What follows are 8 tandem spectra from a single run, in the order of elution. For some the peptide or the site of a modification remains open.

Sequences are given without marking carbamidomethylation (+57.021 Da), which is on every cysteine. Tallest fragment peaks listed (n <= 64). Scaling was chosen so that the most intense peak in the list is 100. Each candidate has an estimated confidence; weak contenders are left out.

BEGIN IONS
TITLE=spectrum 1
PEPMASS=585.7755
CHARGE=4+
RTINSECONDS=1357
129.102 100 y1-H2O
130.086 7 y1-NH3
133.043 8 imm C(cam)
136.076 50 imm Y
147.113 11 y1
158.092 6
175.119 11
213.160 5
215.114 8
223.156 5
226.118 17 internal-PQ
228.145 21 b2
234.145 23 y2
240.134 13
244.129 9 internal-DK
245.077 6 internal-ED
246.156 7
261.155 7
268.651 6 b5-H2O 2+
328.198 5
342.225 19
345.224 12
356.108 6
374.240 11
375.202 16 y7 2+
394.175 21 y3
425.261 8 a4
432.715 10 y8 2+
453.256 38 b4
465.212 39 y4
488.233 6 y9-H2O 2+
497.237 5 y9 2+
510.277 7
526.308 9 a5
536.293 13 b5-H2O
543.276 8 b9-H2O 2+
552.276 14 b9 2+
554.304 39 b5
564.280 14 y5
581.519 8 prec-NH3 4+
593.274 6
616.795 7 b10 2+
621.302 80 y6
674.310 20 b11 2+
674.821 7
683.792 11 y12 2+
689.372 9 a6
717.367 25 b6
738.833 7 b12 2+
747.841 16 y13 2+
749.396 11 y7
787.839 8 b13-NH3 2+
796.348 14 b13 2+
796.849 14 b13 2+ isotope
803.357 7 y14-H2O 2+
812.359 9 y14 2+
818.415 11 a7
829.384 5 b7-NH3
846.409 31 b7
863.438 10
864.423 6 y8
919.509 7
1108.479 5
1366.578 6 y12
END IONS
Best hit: RAPQTYEKEEDEDKGVACSK
Probability correct: 99%
Molecular formula: C96H154N28O38S
Precursor mass error: +1.3 ppm
Bond coverage: 17 of 19
Order not shown by the fragments: R1-A2, P3-Q4

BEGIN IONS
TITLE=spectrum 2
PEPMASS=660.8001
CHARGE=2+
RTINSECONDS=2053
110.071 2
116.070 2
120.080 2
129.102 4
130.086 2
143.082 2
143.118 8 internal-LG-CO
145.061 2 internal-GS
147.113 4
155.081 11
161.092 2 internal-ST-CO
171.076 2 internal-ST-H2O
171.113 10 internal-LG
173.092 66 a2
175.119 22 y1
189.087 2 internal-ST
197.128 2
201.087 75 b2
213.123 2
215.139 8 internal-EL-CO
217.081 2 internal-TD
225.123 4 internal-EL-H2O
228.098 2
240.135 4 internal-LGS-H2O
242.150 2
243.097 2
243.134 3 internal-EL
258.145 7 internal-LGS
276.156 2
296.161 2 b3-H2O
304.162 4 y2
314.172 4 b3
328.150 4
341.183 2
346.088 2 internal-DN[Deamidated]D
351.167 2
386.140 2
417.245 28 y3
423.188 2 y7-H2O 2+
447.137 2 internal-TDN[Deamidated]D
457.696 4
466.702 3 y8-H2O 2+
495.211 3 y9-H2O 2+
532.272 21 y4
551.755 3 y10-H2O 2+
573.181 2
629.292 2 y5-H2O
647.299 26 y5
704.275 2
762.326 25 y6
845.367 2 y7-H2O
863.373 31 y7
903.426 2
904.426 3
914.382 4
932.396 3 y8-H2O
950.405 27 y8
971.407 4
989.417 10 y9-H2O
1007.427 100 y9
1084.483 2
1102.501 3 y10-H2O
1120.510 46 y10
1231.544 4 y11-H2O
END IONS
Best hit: AELGSTDN[Deamidated]DLER
Probability correct: 99%
Molecular formula: C52H85N15O25
Precursor mass error: +1.2 ppm
Bond coverage: 10 of 11
Order not shown by the fragments: A1-E2

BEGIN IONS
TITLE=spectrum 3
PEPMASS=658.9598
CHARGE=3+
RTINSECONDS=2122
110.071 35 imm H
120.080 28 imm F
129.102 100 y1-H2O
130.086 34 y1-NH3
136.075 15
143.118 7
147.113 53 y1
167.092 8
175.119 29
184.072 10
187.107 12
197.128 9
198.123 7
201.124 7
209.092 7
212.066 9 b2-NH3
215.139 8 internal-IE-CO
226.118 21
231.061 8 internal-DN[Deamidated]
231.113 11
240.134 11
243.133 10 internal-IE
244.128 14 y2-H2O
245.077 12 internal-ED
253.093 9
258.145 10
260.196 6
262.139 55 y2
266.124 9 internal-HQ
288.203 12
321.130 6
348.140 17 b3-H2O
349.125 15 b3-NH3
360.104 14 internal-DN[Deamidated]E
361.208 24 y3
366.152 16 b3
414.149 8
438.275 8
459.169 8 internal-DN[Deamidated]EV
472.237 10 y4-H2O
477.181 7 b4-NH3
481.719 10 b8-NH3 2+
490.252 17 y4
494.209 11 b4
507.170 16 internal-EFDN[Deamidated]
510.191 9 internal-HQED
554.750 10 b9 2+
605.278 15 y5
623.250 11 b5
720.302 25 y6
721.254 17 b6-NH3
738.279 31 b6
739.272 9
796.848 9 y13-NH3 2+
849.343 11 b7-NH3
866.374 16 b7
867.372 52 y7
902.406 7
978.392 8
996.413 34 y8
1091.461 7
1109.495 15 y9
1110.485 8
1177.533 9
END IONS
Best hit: NNHQEDKIEFDN[Deamidated]EVDK
Probability correct: 99%
Molecular formula: C82H123N23O34
Precursor mass error: -1.4 ppm
Bond coverage: 13 of 15
Order not shown by the fragments: N1-H3

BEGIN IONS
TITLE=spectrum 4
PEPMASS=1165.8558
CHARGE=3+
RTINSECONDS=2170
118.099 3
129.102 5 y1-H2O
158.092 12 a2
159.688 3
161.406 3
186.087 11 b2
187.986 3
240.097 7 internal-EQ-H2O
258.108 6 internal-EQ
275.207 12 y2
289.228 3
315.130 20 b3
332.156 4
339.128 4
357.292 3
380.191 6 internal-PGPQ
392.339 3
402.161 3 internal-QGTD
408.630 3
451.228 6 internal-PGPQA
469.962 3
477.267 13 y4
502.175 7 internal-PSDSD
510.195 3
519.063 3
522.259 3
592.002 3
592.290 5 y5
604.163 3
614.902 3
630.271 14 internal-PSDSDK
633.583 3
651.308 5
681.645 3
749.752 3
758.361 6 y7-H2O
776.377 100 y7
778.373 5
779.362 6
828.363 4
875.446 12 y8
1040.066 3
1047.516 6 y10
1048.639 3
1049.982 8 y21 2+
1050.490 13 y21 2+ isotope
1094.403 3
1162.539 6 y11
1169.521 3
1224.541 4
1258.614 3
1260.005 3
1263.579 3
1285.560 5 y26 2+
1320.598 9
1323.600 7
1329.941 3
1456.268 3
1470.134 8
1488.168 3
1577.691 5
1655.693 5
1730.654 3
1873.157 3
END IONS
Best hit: NAEQNGPVDGQGDNPGPQAAEQGTDTAVPSDSDKK with an M+1 precursor
Probability correct: 35%
Other candidates: NAEQN[Deamidated]GPVDGQGDNPGPQAAEQGTDTAVPSDSDKK, 25%; NAEQNGPVDGQGDNPGPQAAEQ[Deamidated]GTDTAVPSDSDKK, 10%; NAEQNGPVDGQGDNPGPQ[Deamidated]AAEQGTDTAVPSDSDKK, 10%

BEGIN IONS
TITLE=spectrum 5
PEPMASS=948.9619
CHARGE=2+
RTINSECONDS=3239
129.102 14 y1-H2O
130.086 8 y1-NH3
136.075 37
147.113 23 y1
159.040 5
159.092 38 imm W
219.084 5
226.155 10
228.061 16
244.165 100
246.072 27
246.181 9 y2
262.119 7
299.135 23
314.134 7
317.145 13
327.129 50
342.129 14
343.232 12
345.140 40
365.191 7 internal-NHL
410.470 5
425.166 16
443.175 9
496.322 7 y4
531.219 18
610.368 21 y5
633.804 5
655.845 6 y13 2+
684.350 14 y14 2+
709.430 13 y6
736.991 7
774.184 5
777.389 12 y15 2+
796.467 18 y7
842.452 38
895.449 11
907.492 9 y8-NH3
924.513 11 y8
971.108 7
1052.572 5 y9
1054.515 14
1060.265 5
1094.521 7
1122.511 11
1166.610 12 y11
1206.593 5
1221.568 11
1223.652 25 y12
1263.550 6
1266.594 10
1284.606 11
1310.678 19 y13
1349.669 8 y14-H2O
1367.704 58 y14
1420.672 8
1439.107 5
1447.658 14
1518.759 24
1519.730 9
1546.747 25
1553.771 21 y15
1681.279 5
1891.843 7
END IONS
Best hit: [Acetyl]-DSVWGSGGGQQSVNHLVK
Probability correct: 99%
Molecular formula: C81H125N25O28
Precursor mass error: -1.8 ppm
Bond coverage: 13 of 17
Order not shown by the fragments: D1-V3, H15-L16

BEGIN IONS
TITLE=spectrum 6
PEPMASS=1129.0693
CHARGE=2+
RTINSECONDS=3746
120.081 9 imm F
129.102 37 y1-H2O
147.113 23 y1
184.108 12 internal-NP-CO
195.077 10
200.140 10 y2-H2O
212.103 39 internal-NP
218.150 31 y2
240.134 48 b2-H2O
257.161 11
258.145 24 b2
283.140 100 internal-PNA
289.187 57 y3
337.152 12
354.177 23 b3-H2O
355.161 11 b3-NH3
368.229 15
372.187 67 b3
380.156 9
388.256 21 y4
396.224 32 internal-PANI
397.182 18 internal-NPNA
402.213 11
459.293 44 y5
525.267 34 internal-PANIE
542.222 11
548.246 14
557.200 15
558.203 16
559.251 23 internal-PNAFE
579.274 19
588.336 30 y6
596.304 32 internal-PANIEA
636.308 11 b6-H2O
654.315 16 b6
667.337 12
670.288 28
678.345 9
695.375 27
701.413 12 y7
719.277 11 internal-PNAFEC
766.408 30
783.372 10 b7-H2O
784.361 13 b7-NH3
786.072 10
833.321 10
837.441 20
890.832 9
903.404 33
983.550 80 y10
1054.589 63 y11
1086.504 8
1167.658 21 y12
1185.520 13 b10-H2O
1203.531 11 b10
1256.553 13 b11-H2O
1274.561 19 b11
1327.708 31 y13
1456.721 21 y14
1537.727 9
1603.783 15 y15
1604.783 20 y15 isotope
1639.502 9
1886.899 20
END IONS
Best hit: EKNPNAFECIAPANIEAVAAK
Probability correct: 99%
Molecular formula: C98H157N27O32S
Precursor mass error: +1.4 ppm
Bond coverage: 15 of 20
Order not shown by the fragments: E1-K2, P4-A6, P12-N14

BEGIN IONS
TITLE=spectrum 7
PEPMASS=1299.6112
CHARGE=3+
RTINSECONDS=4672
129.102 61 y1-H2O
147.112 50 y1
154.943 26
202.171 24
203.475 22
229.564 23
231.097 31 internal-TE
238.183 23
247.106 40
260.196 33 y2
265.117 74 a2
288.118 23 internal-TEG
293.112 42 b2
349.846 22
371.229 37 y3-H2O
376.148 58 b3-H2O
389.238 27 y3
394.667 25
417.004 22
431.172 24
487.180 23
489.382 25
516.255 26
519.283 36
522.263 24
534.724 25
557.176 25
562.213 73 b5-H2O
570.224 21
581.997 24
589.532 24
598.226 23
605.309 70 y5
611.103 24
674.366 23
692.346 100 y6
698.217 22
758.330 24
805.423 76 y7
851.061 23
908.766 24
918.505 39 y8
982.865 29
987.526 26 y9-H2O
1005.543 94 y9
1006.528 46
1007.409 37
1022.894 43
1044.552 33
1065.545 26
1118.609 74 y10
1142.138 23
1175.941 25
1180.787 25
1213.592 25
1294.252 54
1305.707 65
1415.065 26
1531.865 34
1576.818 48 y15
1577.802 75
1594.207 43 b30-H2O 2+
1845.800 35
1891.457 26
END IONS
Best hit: EYTEGLTEAKEDDDGDHSSLQSGQSVISLLSSEELK
Probability correct: 90%
Molecular formula: C162H258N42O69
Precursor mass error: +3.8 ppm
Bond coverage: 11 of 35
Order not shown by the fragments: E1-Y2, T3-Q21, S22-V26, S32-E33

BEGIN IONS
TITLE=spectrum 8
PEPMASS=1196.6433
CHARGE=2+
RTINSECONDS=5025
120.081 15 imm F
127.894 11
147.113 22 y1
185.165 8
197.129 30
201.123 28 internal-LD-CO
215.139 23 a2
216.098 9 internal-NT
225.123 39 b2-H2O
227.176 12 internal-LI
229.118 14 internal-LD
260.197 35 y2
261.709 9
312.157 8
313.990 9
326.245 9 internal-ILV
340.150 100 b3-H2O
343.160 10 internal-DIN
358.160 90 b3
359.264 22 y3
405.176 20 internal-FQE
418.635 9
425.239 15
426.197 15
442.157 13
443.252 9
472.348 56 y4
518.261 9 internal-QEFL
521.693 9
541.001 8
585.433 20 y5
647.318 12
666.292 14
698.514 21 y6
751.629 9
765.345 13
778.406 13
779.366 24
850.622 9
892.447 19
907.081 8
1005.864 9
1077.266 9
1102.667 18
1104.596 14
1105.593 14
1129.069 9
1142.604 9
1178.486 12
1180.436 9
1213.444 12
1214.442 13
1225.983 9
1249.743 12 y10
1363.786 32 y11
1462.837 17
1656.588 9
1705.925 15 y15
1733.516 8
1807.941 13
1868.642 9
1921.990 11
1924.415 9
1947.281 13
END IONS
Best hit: ELDINTDGAVNFQEFLILVIK with an M+1 precursor
Probability correct: 75%
Other candidates: ELDIN[Deamidated]TDGAVNFQEFLILVIK, 10%
The extra dalton could be deamidation or an isotope peak.

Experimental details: Sample origin: Homo sapiens. Proteins were digested with trypsin. Ion dissociation was performed by HCD.